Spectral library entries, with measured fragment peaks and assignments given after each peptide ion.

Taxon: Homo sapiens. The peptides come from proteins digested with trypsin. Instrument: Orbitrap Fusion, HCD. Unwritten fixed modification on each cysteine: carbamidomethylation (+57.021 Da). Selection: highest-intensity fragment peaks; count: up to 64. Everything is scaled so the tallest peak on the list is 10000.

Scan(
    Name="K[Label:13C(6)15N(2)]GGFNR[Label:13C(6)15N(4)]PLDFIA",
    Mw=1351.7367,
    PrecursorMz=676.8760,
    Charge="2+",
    ms2=[(1216.619, 4956), (1160.637, 1011), (1159.618, 1692, "y10"), (1150.615, 5225, "b10"), (1078.477, 1854), (1003.550, 4507, "b9"), (986.516, 1221, "b9-17"), (985.528, 1565, "b9-18"), (962.393, 968), (955.525, 906, "y8"), (906.964, 1237), (867.442, 2090), (860.514, 1295), (845.417, 1101), (632.357, 3018, "b11^2"), (618.354, 5415), (607.338, 786), (575.810, 6646, "b10^2"), (575.312, 1903), (567.302, 1514, "b10-17^2"), (561.820, 3374), (552.810, 1109), (502.276, 10000, "b9^2"), (493.263, 3655), (445.725, 790), (422.434, 756), (326.174, 1010, "internal-PLD"), (274.118, 2133), (246.125, 2197), (233.165, 807), (210.026, 1976), (203.139, 1003, "y2"), (187.145, 2949), (176.019, 859), (167.020, 1462), (159.113, 714), (155.490, 631), (154.293, 634), (148.085, 1904), (148.075, 2717), (148.053, 1143), (146.048, 593), (143.135, 621), (143.081, 717), (142.912, 597), (142.825, 760), (142.716, 753), (142.551, 588), (137.116, 3230), (137.106, 823), (136.113, 607), (136.076, 1344), (134.971, 493), (129.103, 880), (120.081, 2781, "immonium F")]
)
P(correct): 99%

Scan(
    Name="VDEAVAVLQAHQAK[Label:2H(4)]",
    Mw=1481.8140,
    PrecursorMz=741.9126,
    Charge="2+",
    ms2=[(1363.665, 999), (1069.630, 1155), (1068.653, 1956, "y10"), (969.580, 5381, "y9"), (898.547, 1854, "y8"), (852.355, 923), (799.473, 2959, "y7"), (686.390, 1414, "y6"), (680.619, 969), (649.431, 10000), (632.320, 964), (585.302, 1177), (558.329, 1109, "y5"), (511.703, 966), (508.400, 907), (415.182, 3145, "b4"), (395.851, 1050), (351.786, 954), (348.755, 975), (344.145, 1477, "b3"), (316.114, 2446, "internal-DEA"), (310.177, 1376), (265.029, 970), (247.144, 870), (245.690, 809), (242.425, 953), (227.175, 1385), (223.489, 837), (215.103, 1598, "b2"), (210.025, 3052), (205.159, 875), (201.123, 1013), (181.661, 807), (178.053, 1282), (148.082, 1221), (148.050, 1632), (142.886, 798), (142.828, 676), (142.719, 651), (142.553, 776), (142.485, 851), (137.484, 634), (136.075, 981), (131.243, 586), (129.102, 743)]
)
P(correct): 99%